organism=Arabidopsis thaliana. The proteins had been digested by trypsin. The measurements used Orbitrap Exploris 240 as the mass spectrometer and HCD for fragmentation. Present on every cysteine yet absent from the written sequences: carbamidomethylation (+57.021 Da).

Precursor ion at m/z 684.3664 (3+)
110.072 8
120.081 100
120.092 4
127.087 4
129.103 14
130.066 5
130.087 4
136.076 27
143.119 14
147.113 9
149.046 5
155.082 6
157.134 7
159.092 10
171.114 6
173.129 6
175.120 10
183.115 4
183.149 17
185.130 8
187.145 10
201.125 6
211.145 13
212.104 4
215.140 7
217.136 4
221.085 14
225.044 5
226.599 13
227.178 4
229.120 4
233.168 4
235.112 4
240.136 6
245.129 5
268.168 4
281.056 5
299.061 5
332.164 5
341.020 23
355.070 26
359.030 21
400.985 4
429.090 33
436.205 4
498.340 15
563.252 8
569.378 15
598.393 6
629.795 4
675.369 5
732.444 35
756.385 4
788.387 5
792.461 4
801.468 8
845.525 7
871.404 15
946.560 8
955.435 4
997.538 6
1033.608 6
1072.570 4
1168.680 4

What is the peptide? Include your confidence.
1. PIICTGNDFSTLYAPLIR (prob. 0.99)

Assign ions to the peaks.
120.081 (immonium F), 136.076 (immonium Y), 175.120 (y_1), 183.149 (a_2), 187.145 (internal TL-CO), 211.145 (b_2), 215.140 (internal TL), 227.178 (internal II), 332.164 (internal YAP), 498.340 (y_4), 569.378 (y_5), 732.444 (y_6), 756.385 (b_7), 845.525 (y_7), 871.404 (b_8), 1033.608 (y_9)